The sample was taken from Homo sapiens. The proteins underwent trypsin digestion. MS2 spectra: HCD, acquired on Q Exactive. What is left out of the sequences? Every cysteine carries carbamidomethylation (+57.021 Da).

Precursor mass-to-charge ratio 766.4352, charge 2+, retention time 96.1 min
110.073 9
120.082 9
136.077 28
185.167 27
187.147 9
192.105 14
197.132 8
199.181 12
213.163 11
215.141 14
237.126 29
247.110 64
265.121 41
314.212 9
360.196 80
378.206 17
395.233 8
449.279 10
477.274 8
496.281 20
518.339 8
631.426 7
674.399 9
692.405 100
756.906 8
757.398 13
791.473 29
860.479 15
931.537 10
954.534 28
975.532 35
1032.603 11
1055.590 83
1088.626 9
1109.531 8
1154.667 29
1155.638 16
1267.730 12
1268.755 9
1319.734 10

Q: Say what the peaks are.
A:
y3+	395.233
y4+	496.281
y6+	692.405
y7+	791.473
y8+	954.534
y9+	1055.590
y10+	1154.667
y11+	1267.730
b2+	265.121
b3+	378.206
b4+	477.274
y6-H2O+	674.399
b2-H2O+	247.110
b3-H2O+	360.196
a2+	237.126
a4+	449.279
internal LV-CO	185.167
internal TL-CO	187.147
internal VP	197.132
internal LV	213.163
internal TL	215.141
internal TLV	314.212
immonium F	120.082
immonium Y	136.077

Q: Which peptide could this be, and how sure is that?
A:
  YTLVTYVPVTTFK 99%

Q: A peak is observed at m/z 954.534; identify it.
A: For m/z 954.534, the assignment is y8+: the last 8 residues (YVPVTTFK), charge 1+.

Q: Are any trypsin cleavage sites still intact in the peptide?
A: There are none.

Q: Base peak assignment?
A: Peak m/z 692.405 -> y6+: the last 6 residues (PVTTFK), charge 1+.

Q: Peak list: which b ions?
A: b2, b3 and b4.